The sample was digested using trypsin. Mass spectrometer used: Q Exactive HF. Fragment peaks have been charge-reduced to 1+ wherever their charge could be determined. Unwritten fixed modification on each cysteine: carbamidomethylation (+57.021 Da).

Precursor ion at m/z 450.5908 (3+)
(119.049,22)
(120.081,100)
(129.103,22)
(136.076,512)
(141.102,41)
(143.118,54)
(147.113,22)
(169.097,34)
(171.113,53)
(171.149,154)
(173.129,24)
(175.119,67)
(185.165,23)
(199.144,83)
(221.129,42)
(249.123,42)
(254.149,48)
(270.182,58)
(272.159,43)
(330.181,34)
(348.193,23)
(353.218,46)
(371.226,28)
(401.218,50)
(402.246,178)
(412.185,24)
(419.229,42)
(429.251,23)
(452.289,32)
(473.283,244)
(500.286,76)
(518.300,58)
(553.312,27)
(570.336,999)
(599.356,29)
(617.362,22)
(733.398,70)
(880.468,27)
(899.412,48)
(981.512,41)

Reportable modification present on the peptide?
Modifications to report: none.

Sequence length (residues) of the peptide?
13 residues in total.

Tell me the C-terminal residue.
Arginine, R.

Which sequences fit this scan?
1. VVAVTFYPAGAVR | 99%

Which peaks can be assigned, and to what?
mz,ion
120.08,imm F
136.08,imm Y
141.10,PA-CO internal
143.12,VA-CO internal
169.10,PA internal
171.11,VA internal
171.15,a2+
175.12,y1+
199.14,b2+
221.13,TF-CO internal
249.12,TF internal
254.15,AVT-H2O internal
270.18,b3+
272.16,AVT internal
330.18,VTF-H2O internal
348.19,VTF internal
371.23,VAVT internal
402.25,y4+
412.19,TFY internal
419.23,AVTF internal
452.29,b5-H2O+
473.28,y5+
553.31,y6-NH3+
570.34,y6+
599.36,b6-H2O+
617.36,b6+
733.40,y7+
880.47,y8+
981.51,y9+

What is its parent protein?
Probable phosphoinositide phosphatase SAC9 (SAC9, Q7XZU0), residues 811 to 823; number of other genes with the same peptide: 3.